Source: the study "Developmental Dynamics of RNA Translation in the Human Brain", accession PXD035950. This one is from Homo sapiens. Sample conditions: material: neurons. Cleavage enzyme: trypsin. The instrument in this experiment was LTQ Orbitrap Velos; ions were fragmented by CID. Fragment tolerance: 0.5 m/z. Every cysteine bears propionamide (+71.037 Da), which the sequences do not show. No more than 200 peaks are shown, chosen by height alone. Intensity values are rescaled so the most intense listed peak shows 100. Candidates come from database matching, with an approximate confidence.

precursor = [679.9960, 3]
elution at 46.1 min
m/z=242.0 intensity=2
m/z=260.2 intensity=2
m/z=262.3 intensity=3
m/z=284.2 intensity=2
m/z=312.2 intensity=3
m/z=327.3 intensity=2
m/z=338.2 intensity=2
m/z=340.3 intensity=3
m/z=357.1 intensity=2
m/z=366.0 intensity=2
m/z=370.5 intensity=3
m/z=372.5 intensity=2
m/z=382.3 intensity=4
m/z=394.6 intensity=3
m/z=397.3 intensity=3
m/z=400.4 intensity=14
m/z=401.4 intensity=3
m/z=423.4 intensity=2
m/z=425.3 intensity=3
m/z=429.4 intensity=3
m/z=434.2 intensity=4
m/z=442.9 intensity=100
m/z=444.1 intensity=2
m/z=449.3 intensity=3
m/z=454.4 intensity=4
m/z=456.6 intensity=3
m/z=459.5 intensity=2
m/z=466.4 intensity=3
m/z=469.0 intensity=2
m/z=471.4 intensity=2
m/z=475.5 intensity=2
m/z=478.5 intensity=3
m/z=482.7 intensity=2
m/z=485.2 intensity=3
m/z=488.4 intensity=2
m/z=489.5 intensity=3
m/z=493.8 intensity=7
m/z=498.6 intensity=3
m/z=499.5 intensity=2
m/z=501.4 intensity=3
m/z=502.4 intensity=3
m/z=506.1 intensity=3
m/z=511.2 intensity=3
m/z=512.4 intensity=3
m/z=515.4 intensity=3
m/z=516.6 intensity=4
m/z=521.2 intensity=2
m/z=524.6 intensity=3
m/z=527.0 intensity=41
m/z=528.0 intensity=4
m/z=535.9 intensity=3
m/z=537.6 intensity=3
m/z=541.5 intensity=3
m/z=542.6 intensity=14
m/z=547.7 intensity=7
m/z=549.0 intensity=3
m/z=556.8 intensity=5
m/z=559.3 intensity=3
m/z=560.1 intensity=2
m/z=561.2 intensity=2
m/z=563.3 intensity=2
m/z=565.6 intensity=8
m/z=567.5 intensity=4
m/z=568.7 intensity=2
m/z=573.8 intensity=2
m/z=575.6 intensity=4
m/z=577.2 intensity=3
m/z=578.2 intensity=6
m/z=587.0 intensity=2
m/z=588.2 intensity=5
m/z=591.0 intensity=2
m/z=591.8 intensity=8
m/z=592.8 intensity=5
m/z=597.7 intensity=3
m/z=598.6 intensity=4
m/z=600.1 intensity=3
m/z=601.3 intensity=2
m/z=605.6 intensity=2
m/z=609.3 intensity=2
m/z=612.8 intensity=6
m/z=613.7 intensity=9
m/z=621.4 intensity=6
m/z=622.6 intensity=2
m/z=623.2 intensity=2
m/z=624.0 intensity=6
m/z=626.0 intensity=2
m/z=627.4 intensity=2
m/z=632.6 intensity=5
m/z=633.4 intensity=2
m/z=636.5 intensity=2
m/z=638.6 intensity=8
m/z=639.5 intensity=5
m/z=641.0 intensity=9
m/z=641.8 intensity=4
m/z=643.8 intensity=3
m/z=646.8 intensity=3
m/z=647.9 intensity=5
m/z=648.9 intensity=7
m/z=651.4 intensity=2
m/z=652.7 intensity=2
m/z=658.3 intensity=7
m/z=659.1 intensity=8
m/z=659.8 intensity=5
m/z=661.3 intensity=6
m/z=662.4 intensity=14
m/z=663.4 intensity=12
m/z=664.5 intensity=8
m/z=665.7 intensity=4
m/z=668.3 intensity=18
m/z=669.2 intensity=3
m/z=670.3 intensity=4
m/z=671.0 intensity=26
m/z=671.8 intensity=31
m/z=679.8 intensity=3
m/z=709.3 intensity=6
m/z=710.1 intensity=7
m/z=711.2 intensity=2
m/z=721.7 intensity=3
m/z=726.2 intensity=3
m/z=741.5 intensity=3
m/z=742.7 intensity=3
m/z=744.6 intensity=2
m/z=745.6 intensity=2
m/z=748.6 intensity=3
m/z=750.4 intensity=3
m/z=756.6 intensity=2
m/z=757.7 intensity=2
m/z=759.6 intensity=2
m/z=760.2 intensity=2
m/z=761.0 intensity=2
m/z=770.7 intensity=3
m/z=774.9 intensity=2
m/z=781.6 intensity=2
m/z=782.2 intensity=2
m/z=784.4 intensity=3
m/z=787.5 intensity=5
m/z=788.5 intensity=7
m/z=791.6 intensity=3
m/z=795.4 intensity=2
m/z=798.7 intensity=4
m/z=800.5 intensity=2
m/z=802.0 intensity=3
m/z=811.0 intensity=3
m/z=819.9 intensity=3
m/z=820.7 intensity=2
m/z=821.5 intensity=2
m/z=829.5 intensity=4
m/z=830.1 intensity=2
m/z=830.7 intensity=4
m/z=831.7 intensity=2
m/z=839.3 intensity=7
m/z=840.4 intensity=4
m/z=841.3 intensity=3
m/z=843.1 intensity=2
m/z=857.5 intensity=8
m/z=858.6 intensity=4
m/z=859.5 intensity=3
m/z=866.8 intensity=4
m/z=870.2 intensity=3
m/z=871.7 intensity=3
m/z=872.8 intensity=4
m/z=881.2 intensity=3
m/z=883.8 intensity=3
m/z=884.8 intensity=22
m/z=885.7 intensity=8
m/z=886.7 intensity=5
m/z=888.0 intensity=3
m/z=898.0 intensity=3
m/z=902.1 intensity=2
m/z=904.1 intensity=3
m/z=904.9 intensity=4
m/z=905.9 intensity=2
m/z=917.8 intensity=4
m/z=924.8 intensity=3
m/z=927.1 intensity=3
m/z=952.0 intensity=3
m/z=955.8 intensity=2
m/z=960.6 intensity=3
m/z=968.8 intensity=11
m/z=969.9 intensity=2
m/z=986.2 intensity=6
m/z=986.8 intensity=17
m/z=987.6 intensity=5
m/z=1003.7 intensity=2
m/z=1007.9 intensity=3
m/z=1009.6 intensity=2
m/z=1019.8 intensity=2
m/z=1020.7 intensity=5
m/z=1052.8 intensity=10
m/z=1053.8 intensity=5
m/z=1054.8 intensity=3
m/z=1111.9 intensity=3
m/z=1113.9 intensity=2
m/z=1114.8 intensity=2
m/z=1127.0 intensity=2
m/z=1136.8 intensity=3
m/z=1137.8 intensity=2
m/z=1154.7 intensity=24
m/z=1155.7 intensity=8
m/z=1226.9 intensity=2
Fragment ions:
y(5) 475.5
y(9) 884.8
y(9)^2+ 442.9
y(11) +PA 1052.8
y(11)^2+ 527.0
b(5) 400.4
b(9) 744.6
b(11) +IE 986.8
b(12)^2+ +P 542.6
b(13) +A 1154.7
b(11)-H2O 968.8
y(9) isotope 885.7
b(11)-H2O isotope 969.9
y(11) isotope 1053.8
b(13) isotope 1155.7
Leading candidate: EAAGATGDAIEPAPPSQGAEAK
Posterior probability: 90%
Modified residues: none | Chemical formula: C85H136N24O34 | Calculated monoisotopic mass: 2036.9651 Da | Precursor error: +0.5 ppm | Share of listed intensity explained: 28% | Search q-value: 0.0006 | Precursor neutral mass: 2036.966 Da | Specificity: one end was not made by the enzyme | Residues whose order the peaks leave open: E1-A5, T6-A9, I10-E11, P14-Q17, G18-K22